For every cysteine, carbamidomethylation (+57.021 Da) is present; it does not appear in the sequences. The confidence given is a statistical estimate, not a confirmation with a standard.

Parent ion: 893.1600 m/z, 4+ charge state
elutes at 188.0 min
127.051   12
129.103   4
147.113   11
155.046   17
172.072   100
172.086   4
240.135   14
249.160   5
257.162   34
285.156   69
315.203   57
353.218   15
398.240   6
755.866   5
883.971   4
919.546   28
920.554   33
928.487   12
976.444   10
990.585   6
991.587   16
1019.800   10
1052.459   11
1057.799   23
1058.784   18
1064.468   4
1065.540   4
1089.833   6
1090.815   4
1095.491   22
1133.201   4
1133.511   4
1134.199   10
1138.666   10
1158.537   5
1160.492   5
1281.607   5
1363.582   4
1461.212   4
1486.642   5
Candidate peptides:
#1 GNILDMVLREDGEDENEEGTASEHGGQNKEPAK via the M+1 peak (85%)
#2 something unlisted (15%)
Calculated mass: 3567.6020 Da
Source protein: Fanconi anemia group I protein (FANCI, Q9NVI1)
Position in protein: 1291-1323
Organism: Homo sapiens
Order not fixed by the main ion series: G1-N2, D5-E18, G19-E23, G25-E30, P31-A32
Fragment assignments: 147.113 y1, 315.203 y3, 928.487 y9, 1065.540 y10, 755.866 y15++, 1057.799 y29+++, 1095.491 y30+++, 172.072 b2, 285.156 b3, 398.240 b4, 129.103 y1-H2O, 155.046 b2-NH3, 257.162 a3

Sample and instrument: Material from Homo sapiens was analysed. The digestion used trypsin. Fragmented using HCD.